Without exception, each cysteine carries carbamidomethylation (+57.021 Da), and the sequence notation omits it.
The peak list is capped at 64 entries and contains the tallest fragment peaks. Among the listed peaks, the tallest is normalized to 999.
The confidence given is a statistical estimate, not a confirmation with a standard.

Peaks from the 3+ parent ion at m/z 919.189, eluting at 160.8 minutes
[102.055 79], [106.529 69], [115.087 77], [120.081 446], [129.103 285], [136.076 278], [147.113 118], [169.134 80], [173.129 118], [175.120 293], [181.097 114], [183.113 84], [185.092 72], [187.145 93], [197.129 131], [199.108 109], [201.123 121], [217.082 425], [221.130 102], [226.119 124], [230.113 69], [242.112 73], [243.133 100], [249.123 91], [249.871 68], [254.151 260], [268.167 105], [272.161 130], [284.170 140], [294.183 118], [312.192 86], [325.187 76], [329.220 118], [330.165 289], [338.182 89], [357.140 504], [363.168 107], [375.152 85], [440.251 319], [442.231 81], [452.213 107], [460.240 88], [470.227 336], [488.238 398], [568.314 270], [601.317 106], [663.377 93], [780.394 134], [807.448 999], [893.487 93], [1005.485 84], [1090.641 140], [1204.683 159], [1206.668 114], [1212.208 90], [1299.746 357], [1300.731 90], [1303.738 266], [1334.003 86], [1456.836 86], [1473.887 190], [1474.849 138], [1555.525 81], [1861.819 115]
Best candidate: TDISAIPTLQQLGLVNGILPQQGIHK selected as M+1 [good]
Chemical formula: C123H208N34O37
Monoisotopic mass: 2753.5440 Da
Protein's organism: Homo sapiens
Observed mass: 2754.545 Da (M+1 peak)
Peak identities: 129.10 is y1-18 | 147.11 is y1 | 217.08 is b2 | 254.15 is internal ISA-18 | 272.16 is internal ISA | 284.17 is y2 | 294.18 is internal IPT-18 | 312.19 is internal IPT | 330.17 is b3 | 440.25 is internal PTLQ | 460.24 is a5 | 470.23 is b5-18 | 488.24 is b5 | 568.31 is internal PTLQQ | 601.32 is b6 | 807.45 is y7 | 1090.64 is y10 | 1204.68 is y11 | 1303.74 is y12 | 1456.84 is y14-17

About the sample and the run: The sample under study is from Homo sapiens. The study identifies the protein content of purified human centrosomes. Two independently prepared centrosome fractions were analysed by nanoLC-MS/MS and their protein contents compared. Proteolysis was carried out with trypsin. Tandem mass spectra were obtained by HCD.